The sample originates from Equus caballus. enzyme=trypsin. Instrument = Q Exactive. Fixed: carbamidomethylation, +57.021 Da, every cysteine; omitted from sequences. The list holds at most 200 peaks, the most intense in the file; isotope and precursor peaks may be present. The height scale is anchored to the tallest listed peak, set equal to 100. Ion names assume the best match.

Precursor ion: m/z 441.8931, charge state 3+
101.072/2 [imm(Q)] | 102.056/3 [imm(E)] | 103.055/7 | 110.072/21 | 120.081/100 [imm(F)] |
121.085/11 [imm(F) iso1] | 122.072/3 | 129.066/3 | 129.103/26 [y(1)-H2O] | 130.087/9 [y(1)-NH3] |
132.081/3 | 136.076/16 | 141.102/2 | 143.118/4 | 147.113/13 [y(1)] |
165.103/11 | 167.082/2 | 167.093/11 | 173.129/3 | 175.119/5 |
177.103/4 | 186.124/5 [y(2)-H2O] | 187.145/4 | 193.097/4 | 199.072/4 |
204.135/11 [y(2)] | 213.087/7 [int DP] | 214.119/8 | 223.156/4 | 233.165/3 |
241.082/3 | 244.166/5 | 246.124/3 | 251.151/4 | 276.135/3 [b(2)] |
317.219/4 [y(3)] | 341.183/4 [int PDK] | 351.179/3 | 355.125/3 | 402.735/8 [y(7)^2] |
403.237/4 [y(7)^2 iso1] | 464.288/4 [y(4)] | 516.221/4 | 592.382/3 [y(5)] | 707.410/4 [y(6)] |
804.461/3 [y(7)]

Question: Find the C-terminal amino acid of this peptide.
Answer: K = lysine.

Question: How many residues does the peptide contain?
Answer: It contains 11 residues.

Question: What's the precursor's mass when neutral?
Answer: 1322.657 Da, which is the difference m/z − 1.00728 multiplied by 3.

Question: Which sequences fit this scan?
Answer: FQEDPDKFLGK, probability 99%

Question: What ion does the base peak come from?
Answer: m/z 120.081 is due to imm(F), that is, the immonium ion of phenylalanine.

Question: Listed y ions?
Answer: y1, y2, y3, y4, y5, y6 and y7.

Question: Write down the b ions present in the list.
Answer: b2.